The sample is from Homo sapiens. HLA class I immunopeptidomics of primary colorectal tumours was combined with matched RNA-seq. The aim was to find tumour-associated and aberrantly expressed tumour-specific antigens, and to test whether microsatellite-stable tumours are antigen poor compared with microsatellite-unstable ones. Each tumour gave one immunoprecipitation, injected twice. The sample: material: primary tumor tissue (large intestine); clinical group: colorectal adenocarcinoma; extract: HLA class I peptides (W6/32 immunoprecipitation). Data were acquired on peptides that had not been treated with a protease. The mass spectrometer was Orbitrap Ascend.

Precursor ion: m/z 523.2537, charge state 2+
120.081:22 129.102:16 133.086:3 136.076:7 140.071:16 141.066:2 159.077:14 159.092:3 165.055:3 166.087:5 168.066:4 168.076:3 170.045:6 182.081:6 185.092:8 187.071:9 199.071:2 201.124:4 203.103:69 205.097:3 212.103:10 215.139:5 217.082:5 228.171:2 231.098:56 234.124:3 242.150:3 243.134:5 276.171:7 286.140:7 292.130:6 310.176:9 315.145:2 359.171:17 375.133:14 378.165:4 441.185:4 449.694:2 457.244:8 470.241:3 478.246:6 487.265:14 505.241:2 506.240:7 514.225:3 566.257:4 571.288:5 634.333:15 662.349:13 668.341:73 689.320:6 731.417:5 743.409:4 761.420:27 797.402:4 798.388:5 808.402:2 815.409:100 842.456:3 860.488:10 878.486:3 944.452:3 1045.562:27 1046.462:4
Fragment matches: 182.081 -> y1 +Y, 310.176 -> y2 +K, 457.244 -> y3 +F, 571.288 -> y4 +N, 668.341 -> y5 +P, 815.409 -> y6 +F, 944.452 -> y7 +E, 231.098 -> b2 +TE, 378.165 -> b3 +F, 798.388 -> y6-NH3, 203.103 -> a2, 212.103 -> int(PN), 276.171 -> int(FK), 359.171 -> int(FPN), 487.265 -> int(PNFK), 506.240 -> int(FPNF), 120.081 -> imm(F), 136.076 -> imm(Y)
Best match: TEFPNFKY (prob. 99%)
Modifications: none; Elemental formula: C51H68N10O14; Calculated mass: 1044.4916 Da; Share of listed intensity explained: 58%; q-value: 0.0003; Neutral mass: 1044.493 Da